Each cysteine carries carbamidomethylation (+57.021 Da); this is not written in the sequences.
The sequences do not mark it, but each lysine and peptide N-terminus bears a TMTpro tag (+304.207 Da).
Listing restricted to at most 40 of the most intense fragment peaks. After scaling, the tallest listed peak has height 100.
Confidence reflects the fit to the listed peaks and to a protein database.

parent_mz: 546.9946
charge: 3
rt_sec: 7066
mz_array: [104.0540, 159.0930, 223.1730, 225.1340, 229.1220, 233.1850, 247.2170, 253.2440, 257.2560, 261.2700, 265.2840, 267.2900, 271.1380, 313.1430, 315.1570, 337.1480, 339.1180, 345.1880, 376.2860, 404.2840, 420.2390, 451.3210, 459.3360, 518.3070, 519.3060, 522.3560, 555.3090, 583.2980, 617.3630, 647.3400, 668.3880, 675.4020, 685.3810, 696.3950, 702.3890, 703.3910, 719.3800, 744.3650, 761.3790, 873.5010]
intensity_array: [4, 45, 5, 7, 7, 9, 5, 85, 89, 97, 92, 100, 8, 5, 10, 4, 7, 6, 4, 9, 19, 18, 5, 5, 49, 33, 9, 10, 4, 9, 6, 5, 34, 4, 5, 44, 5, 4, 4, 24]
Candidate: VDPSLGMIAK
Match probability: 99%
Other contenders: none close
Modified residues: only the fixed ones; Bond coverage: 6 of 9; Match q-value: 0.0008; Measured neutral mass: 1637.962 Da; Order not fixed by the main ion series: P3-S4, L5-G6, M7-I8
Interpreted peaks:
- imm. M, 104.0540
- a1+, 376.2860
- b1+, 404.2840
- y1+, 451.3210
- b2+, 519.3060
- y2+, 522.3560
- a4+, 675.4020
- b4-H2O+, 685.3810
- b4+, 703.3910
- b6+, 873.5010

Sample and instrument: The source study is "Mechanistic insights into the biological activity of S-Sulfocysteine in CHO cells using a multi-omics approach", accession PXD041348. The sample was sourced from Cricetulus griseus. Sample details: run type: fraction series; strain: CHO-K1 GS; material: cells; extract: tryptic peptides, high pH reversed-phase fraction; fraction: fraction 3. Protein cleavage by trypsin. Which instrument? timsTOF Pro.